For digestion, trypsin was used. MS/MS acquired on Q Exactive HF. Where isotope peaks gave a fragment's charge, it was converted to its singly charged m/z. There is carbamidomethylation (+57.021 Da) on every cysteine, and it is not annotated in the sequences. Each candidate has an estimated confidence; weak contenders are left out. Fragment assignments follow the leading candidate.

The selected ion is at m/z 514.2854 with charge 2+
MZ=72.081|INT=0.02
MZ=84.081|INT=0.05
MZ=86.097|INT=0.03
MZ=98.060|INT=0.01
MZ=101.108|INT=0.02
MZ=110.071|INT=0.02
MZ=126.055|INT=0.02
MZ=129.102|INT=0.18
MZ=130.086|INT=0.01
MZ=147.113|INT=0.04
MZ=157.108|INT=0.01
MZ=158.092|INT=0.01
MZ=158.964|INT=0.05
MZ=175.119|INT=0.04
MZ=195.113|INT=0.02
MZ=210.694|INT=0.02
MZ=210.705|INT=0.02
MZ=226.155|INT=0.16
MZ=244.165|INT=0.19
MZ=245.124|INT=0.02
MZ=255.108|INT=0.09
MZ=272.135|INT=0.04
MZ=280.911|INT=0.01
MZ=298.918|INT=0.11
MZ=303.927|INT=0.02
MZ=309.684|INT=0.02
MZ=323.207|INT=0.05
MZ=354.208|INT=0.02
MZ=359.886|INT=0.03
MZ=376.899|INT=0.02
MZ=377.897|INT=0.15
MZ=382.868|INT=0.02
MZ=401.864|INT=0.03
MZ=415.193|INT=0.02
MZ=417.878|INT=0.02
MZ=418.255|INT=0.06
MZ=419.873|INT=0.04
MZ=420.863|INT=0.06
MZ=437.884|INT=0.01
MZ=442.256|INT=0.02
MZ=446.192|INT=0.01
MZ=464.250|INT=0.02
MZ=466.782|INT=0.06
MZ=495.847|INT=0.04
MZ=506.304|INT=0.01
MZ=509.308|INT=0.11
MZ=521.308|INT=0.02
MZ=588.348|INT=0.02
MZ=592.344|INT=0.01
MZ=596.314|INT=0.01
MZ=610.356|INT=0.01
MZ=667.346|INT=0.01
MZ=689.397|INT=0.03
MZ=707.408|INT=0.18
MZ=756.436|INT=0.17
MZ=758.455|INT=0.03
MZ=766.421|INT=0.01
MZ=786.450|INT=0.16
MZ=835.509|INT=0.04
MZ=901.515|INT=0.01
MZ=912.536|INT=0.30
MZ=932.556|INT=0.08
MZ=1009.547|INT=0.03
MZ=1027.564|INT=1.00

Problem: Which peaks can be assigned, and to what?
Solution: 175.119 is y1 +R | 588.348 is y6 | 756.436 is y8 +PA | 912.536 is y9 +R | 272.135 is b2 +DR | 596.314 is b6 | 667.346 is b7 +A | 766.421 is b8 +V | 157.108 is y1-H2O | 158.092 is y1-NH3 | 245.124 is y2-NH3 | 255.108 is b2-NH3 | 1027.564 is parent | 72.081 is imm V

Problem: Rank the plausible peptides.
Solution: DRPAGVAVSR
Chance of being right: 99%